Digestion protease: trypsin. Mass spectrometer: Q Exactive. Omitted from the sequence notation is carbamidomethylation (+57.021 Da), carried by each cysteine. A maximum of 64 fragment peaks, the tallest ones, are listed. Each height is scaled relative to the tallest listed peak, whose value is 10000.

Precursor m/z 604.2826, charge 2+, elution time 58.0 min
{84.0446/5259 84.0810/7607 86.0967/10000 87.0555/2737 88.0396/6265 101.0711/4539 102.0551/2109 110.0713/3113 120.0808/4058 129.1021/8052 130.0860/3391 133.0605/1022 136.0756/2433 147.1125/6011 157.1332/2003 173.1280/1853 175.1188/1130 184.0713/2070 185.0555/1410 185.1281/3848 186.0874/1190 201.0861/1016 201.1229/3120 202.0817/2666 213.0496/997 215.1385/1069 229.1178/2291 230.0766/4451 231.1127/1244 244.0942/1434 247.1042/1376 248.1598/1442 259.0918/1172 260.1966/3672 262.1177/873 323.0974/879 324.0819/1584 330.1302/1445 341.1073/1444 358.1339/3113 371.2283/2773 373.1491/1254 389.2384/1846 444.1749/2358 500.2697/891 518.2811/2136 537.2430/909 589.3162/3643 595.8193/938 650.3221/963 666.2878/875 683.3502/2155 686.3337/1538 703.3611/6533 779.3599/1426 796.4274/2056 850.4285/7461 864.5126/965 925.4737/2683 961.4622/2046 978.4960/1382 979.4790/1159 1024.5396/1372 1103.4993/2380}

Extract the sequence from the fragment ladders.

For the precursor at m/z 604.2826 in charge state 2+, the neutral mass is 1206.551 Da.

For the y series, read from the C-terminus and start from water plus a proton (19.018):
y1 147.1125: +128.0947 = K
y2 260.1966: +113.0841 = L/I
y3 389.2384: +129.0418 = E
y4 518.2811: +129.0427 = E
y5 589.3162: +71.0351 = A
y6 703.3611: +114.0449 = N
y7 850.4285: +147.0674 = F
y8 978.4960: +128.0675 = Q
Gap from the last y ion to MH+: 229.06 = possibly D + N (order not shown)

For the b series, read from the N-terminus and start from a proton (1.007):
b2 230.0766: +229.0693 = possibly D + N (order not shown)
b3 358.1339: +128.0573 = Q

Sequence with mass gaps: {229.0693}QFNAEELK. Leu and Ile weigh the same, so both are written L.

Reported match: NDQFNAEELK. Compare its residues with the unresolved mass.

The gap of 229.0693 is ND, calculated 229.070.
The peptide's calculated mass is 1206.552 Da.

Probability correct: 0.99
Explained peaks:
147.1125  y1
260.1966  y2
389.2384  y3
518.2811  y4
589.3162  y5
703.3611  y6
850.4285  y7
978.4960  y8
230.0766  b2
358.1339  b3
129.1021  y1-18
130.0860  y1-17
371.2283  y3-18
500.2697  y4-18
686.3337  y6-17
961.4622  y8-17
213.0496  b2-17
341.1073  b3-17
87.0555  a1
202.0817  a2
186.0874  int(NA)
201.0861  int(AE)
244.0942  int(DQ)
259.0918  int(EE)
262.1177  int(FN)
330.1302  int(AEE)
444.1749  int(NAEE)
84.0446  imm E-18
84.0810  imm K-17
86.0967  imm L/I
88.0396  imm D
101.0711  imm Q
102.0551  imm E
120.0808  imm F